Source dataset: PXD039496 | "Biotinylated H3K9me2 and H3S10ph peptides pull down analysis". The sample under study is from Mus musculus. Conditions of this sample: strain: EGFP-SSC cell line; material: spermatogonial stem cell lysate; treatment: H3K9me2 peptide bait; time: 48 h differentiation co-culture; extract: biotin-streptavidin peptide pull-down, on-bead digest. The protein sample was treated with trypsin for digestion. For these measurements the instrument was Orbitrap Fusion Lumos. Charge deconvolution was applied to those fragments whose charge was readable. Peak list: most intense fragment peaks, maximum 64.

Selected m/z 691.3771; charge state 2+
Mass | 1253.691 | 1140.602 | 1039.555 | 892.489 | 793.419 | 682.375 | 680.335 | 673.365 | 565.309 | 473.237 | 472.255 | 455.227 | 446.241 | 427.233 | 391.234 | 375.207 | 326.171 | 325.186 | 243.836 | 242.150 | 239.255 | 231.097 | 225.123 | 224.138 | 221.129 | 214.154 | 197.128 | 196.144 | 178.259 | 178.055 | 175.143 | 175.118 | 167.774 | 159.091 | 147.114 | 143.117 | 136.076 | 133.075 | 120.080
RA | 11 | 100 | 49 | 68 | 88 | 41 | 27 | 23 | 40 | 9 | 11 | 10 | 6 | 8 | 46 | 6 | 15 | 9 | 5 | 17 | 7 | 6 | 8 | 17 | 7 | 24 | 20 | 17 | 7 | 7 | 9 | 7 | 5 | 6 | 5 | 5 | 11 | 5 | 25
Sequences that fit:
1. QLTFVLDYINR: secure, 99%
Modified residues: none
Elemental formula: C64H100N16O18
Theoretical neutral mass: 1380.7402 Da
Error: -0.4 ppm
Matched intensity: 73%
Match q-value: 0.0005
Taxon: Mus musculus
Order not shown by the fragments: Y8-N10
Peak identities: 120.080 [imm. F], 136.076 [imm. Y], 175.118 [y1], 214.154 [a2], 224.138 [b2-H2O], 225.123 [b2-NH3], 242.150 [b2], 325.186 [b3-H2O], 326.171 [b3-NH3], 472.255 [b4-H2O], 473.237 [b4-NH3], 565.309 [y4], 680.335 [y5], 682.375 [p-H2O^2], 793.419 [y6], 892.489 [y7], 1039.555 [y8], 1140.602 [y9], 1253.691 [y10]